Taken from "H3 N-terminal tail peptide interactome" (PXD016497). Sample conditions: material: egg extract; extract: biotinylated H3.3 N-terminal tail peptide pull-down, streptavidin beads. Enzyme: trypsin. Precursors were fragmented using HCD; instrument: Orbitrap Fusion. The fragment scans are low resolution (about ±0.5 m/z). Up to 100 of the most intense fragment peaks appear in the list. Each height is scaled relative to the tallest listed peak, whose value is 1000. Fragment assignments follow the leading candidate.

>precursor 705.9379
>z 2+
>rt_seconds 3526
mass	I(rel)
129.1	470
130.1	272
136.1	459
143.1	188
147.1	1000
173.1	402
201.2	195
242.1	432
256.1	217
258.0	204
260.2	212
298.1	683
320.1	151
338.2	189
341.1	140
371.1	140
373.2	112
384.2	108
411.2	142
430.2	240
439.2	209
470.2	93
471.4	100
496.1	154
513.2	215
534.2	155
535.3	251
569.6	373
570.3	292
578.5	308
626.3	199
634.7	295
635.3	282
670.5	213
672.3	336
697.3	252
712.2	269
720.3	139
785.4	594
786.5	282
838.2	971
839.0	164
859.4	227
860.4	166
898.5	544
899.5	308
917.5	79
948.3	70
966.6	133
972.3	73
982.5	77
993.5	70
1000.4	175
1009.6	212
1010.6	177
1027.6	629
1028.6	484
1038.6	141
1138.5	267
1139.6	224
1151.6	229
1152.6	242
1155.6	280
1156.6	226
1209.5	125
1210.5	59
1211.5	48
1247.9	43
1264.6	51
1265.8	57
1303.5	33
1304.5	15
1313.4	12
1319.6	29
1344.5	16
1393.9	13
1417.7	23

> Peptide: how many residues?
Residue count: 13.

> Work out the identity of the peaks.
y1 (147.1); y2 (260.2); y3 (373.2); y4 (430.2); y6 (672.3); y7 (785.4); y8 (898.5); y9 (1027.6); y10 (1155.6); y10++ (578.5); y11++ (635.3); y12++ (670.5); b2 (143.1); b3 (256.1); b4 (384.2); b5 (513.2); b6 (626.3); b10 (1038.6); b11 (1151.6); b12 (1264.6); y1-H2O (129.1); y2-H2O (242.1); y9-H2O (1009.6); b5-NH3 (496.1); b12-NH3 (1247.9); y7 M+1 (786.5); y8 M+1 (899.5); y9 M+1 (1028.6); y10 M+1 (1156.6)

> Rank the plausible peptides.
{"AALQELLNKGLIK": "99%"}

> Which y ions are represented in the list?
y1, y2, y3, y4, y6, y7, y8, y9, y10, y11 and y12.